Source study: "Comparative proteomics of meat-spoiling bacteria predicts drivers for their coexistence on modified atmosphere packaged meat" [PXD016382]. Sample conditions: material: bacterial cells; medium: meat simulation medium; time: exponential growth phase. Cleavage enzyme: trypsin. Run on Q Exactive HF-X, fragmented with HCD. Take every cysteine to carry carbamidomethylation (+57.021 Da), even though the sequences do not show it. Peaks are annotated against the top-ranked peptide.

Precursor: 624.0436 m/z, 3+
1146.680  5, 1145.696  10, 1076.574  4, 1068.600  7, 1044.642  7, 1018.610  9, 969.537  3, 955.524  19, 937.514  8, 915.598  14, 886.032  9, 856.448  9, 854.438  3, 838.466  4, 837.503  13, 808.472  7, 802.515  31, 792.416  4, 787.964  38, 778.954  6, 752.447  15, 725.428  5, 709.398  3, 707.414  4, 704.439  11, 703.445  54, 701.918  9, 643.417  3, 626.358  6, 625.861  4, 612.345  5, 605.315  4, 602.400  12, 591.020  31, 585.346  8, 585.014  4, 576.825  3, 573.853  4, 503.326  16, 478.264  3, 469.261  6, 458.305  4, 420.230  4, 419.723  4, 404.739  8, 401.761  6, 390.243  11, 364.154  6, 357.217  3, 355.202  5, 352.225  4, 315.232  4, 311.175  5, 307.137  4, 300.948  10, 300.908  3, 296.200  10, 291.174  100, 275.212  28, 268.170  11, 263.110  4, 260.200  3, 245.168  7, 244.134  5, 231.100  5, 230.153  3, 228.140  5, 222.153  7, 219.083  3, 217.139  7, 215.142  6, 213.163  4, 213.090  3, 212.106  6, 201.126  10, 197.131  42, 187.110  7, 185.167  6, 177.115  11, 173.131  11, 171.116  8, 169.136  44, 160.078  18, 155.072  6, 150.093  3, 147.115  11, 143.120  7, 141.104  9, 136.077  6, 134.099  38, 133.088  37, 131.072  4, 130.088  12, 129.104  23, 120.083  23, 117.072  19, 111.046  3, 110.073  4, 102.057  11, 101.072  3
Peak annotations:
y(1): 147.115
y(2): 275.212
y(3): 390.243
y(4): 503.326
y(5): 602.400
y(6): 703.445
y(6)++: 352.225
y(7): 802.515
y(7)++: 401.761
y(8): 915.598
y(8)++: 458.305
y(9): 1044.642
y(10): 1145.696
y(13)++: 701.918
y(14)++: 752.447
y(15)++: 787.964
y(16)++: 837.503
y(17)++: 886.032
y(17)+++: 591.020
b(2): 197.131
b(3): 296.200
b(7): 612.345
b(8): 725.428
b(10): 955.524
b(11): 1068.600
y(1)-H2O: 129.104
y(1)-NH3: 130.088
y(3)-NH3++: 187.110
y(15)-H2O++: 778.954
b(8)-H2O: 707.414
b(9)-H2O: 808.472
b(10)-H2O: 937.514
a(2): 169.136
int VA-CO: 143.120
int VA: 171.116
int SL-CO: 173.131
int LV-CO: 185.167
int SL: 201.126
int TE-H2O: 213.090
int LV: 213.163
int LT: 215.142
int TE: 231.100
int DK: 244.134
int PVA: 268.170
int LDK: 357.217
E immonium: 102.057
Peptide call: VPVATGSLTELVTVLDKK (99%)
Chemical formula: C84H148N20O27; Precursor error: +14.3 ppm; Source protein: Glyceraldehyde-3-phosphate dehydrogenase (gap, A0A2R7ZY66); Species: Carnobacterium divergens; Order not fixed by the main ion series: G6-S7